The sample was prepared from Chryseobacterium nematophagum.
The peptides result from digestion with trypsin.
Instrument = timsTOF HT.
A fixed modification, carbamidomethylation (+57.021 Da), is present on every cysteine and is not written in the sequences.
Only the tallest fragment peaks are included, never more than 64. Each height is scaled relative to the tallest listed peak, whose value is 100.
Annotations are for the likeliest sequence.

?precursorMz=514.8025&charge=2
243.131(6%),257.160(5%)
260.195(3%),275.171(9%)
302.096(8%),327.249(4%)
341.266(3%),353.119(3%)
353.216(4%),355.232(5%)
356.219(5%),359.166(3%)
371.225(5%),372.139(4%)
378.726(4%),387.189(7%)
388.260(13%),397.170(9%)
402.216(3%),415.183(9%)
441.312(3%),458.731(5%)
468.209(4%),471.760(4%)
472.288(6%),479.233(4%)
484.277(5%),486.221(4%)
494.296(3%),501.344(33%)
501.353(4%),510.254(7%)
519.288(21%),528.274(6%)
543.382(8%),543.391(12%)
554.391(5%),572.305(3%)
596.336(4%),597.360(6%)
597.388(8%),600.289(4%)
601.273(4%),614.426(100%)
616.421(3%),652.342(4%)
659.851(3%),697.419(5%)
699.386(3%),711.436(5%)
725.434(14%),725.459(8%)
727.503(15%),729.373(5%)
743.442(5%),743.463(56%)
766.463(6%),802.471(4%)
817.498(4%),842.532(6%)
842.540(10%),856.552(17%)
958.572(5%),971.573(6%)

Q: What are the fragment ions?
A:
| m/z | ion |
|---|---|
| 614.426 | y6 |
| 727.503 | y7 |
| 543.391 | y5 |
| 415.183 | b4 |
| 397.170 | b4-H2O |
| 597.388 | y6-NH3 |
| 302.096 | b3 |
| 387.189 | a4 |
| 842.532 | y8 |
| 355.232 | internal-AAIV |
| 652.342 | b7-H2O |
| 468.209 | b5-H2O |
| 486.221 | b5 |
| 260.195 | y2 |

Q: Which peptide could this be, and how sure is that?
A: ADDLAAIVIK - confident, 99%

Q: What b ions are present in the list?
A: b3, b4 and b5.

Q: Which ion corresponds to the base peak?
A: The identity of the m/z 614.426 peak is y6: the last 6 residues (AAIVIK), charge 1+.

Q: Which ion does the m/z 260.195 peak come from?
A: m/z 260.195 is assigned as y2, that is, the last 2 residues (IK), charge 1+.

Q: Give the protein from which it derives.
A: Beta-ketoadipyl-CoA thiolase (pcaF, A0A3M7TBN2), residues 26 to 35.